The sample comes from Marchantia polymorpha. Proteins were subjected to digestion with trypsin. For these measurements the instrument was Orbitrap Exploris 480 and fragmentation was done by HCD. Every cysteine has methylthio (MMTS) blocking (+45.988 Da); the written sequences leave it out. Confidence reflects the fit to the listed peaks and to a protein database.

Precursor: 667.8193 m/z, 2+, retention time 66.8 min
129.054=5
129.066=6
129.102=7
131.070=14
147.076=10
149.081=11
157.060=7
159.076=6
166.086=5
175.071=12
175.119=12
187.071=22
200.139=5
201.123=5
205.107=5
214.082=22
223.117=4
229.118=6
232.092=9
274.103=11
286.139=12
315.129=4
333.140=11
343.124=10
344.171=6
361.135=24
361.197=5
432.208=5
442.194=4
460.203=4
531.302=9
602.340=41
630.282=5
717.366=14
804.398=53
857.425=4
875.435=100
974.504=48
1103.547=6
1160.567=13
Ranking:
1) SSGEVASDAGLWR | 99%
Formula: C56H87N17O21 | Error: -1.6 ppm | Matched intensity: 88%
Fragment assignments: 129.07 = internal AG; 147.08 = a2+; 157.06 = b2-H2O+; 159.08 = internal AS; 175.07 = b2+; 175.12 = y1+; 187.07 = internal GE; 201.12 = internal EV-CO; 214.08 = b3-H2O+; 229.12 = internal EV; 232.09 = b3+; 274.10 = internal SGE; 286.14 = internal GEV; 333.14 = a4+; 343.12 = b4-H2O+; 344.17 = y2-NH3+; 361.14 = b4+; 361.20 = y2+; 432.21 = a5+; 442.19 = b5-H2O+; 460.20 = b5+; 531.30 = y4+; 602.34 = y5+; 717.37 = y6+; 804.40 = y7+; 857.43 = y8-H2O+; 875.44 = y8+; 974.50 = y9+; 1103.55 = y10+; 1160.57 = y11+